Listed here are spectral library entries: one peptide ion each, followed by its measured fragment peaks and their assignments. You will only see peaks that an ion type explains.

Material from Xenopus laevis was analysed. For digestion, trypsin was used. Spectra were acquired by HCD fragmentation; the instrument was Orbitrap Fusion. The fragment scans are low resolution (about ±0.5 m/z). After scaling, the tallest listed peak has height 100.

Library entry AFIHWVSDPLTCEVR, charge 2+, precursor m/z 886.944
175.10	27	y1
219.17	19	b2
274.16	18	y2
314.23	14	b3-H2O
441.19	31	a4
469.22	58	b4
470.25	17	b4 isotope
527.23	15	b9^2+
627.31	20	a5
655.25	37	b5
656.27	16	b5 isotope
721.52	53	y12^2+
754.33	19	b6
755.39	12	b6 isotope
817.38	100	y7
818.38	51	y7 isotope
823.37	21	b7-H2O
932.38	21	y8
933.40	15	y8 isotope
1019.45	49	y9
1020.41	31	y9 isotope
1118.50	62	y10
1119.53	44	y10 isotope
1304.57	62	y11
1305.58	63	y11 isotope
1441.61	12	y12
1442.65	12	y12 isotope
Est. probability: 0.99

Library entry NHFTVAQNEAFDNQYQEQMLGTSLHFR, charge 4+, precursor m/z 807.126
136.14	22	Imm-Y
175.11	22	y1
200.08	23	b3^2+
235.10	22	b2-NH3
252.13	39	b2
322.12	31	y2
335.68	18	b6^2+
399.15	37	b3
456.75	35	b8^2+
459.27	35	y3
460.24	15	y3 isotope
500.21	28	b4
521.30	59	b9^2+
581.25	41	b5-H2O
599.12	52	b5
600.27	23	b5 isotope
653.36	18	b6-NH3
659.25	34	y5
670.29	54	b6
760.27	18	y6
798.39	51	b7
817.39	100	y7
818.36	54	y7 isotope
912.34	26	b8
930.48	61	y8
931.45	40	y8 isotope
984.24	34	y16^2+
1057.58	58	y17^2+
1061.52	37	y9
1092.98	31	y18^2+
1112.42	19	b10
1189.65	30	y10
1190.58	21	y10 isotope
1318.64	15	y11
1446.70	21	y12
1447.67	22	y12 isotope
Est. probability: 0.99